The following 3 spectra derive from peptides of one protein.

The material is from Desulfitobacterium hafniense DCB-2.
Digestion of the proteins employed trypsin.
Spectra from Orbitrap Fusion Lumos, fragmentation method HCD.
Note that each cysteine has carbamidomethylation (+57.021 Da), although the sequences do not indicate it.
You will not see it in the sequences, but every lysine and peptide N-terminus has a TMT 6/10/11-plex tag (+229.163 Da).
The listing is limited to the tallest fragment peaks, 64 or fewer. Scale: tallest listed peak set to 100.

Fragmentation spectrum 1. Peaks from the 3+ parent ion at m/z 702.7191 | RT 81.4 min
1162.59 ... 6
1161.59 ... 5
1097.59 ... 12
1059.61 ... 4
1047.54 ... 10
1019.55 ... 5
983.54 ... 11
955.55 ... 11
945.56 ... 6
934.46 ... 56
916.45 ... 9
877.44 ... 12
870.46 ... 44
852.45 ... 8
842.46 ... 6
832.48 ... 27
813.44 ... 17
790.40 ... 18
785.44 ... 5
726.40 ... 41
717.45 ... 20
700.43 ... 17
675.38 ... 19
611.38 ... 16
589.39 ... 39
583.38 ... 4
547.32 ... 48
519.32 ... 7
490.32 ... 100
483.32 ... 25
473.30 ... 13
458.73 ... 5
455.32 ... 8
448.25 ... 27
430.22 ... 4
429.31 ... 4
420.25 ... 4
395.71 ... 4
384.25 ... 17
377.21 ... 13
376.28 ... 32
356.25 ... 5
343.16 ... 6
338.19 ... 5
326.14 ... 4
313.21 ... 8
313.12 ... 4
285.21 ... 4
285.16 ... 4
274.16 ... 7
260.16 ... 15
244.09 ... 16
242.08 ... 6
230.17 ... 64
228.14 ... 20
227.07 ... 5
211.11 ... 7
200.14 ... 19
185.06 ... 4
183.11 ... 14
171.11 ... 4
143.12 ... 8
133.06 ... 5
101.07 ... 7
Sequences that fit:
- M(+15.99)AVQDSGLNLDQVNK (confident)
Peaks accounted for:
490.32,y2
230.17,whole tag
934.46,b7
547.32,b3
870.46,b7-CH4SO
726.40,b5-CH4SO
589.39,y3
376.28,y1
448.25,b2
832.48,y5
483.32,b3-CH4SO
717.45,y4
228.14,int. VQ
675.38,b4
200.14,int. VQ-CO
790.40,b5
700.43,y4-NH3
813.44,b6-CH4SO
384.25,b2-CH4SO
611.38,b4-CH4SO
244.09,int. QD
473.30,y2-NH3
377.21,b1
877.44,b6
1097.59,b9-CH4SO
983.54,b8-CH4SO
1047.54,b8
916.45,b7-H2O
143.12,int. AV-CO
101.07,imm. Q
519.32,a3
945.56,y6
1162.59,b9 M+1
343.16,int. VQD
1161.59,b9
1019.55,a8
420.25,a2
1059.61,y7
285.16,int. GLN
171.11,int. AV

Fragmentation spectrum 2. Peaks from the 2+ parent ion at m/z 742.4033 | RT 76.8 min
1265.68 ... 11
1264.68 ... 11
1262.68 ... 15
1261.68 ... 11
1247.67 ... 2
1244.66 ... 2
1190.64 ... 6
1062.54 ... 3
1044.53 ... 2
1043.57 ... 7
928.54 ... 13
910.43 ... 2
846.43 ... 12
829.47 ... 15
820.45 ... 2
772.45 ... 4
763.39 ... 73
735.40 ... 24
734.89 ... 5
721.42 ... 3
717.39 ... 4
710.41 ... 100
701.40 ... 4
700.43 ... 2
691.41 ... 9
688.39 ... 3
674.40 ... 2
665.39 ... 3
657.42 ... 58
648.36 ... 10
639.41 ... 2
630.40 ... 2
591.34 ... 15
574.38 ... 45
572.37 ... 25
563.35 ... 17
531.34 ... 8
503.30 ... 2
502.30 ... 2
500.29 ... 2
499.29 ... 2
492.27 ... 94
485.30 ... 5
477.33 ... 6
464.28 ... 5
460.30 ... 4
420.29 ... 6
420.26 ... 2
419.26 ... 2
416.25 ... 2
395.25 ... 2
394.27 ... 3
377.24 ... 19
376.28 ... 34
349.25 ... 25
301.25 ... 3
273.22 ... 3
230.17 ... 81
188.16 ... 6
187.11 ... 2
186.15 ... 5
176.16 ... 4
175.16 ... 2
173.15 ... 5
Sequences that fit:
- FDVGDM(+15.99)PTK (confident)
Peaks accounted for:
710.41,precursor-CH4SO++
492.27,b2
230.17,whole tag
763.39,b5
657.42,y4-CH4SO
574.38,y3
376.28,y1
349.25,a1
735.40,a5
377.24,b1
563.35,a3
591.34,b3
829.47,y6-CH4SO
928.54,y7-CH4SO
846.43,b6-CH4SO
648.36,b4
1043.57,y8-CH4SO
477.33,y2
464.28,a2
772.45,y5-CH4SO
460.30,y2-NH3
721.42,y4
1044.53,b8-CH4SO
910.43,b6

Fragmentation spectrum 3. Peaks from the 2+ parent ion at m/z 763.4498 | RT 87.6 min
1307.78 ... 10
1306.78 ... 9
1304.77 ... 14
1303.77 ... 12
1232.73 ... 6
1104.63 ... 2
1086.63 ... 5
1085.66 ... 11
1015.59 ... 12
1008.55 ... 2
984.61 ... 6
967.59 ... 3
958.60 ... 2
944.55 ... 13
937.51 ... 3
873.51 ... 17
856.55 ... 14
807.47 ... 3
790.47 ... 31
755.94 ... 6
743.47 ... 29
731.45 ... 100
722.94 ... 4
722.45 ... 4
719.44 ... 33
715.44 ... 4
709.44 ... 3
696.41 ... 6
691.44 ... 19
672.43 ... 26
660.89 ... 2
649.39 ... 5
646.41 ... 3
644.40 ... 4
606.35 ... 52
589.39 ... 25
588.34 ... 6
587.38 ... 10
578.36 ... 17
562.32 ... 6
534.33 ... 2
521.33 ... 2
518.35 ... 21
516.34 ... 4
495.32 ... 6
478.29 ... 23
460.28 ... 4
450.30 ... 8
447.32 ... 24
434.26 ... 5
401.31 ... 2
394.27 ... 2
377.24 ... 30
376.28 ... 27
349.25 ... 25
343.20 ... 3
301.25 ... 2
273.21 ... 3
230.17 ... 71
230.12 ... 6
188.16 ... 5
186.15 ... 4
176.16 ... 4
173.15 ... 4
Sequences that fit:
- FTQLAM(+15.99)AAAK (confident)
Peaks accounted for:
731.45,precursor-CH4SO++
230.17,whole tag
606.35,b3
719.44,b4
790.47,b5
377.24,b1
743.47,y6-CH4SO
376.28,y1
672.43,y5-CH4SO
589.39,y4
349.25,a1
447.32,y2
478.29,b2
518.35,y3
691.44,a4
578.36,a3
873.51,b6-CH4SO
856.55,y7-CH4SO
944.55,b7-CH4SO
1015.59,b8-CH4SO
1085.66,y9-CH4SO
450.30,a2
588.34,b3-H2O
984.61,y8-CH4SO
230.12,int. TQ
1086.63,b9-CH4SO
460.28,b2-H2O
343.20,int. TQL
937.51,b6
807.47,y6
1008.55,b7

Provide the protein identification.
3-oxoacyl-[acyl-carrier-protein] synthase 2 (Dhaf_3814, B8FRS0).

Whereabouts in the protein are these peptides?
FDVGDMPTK (41-49), FTQLAMAAAK (74-83), MAVQDSGLNLDQVNK (84-98).

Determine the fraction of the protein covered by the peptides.
8% (34 of 412 residues).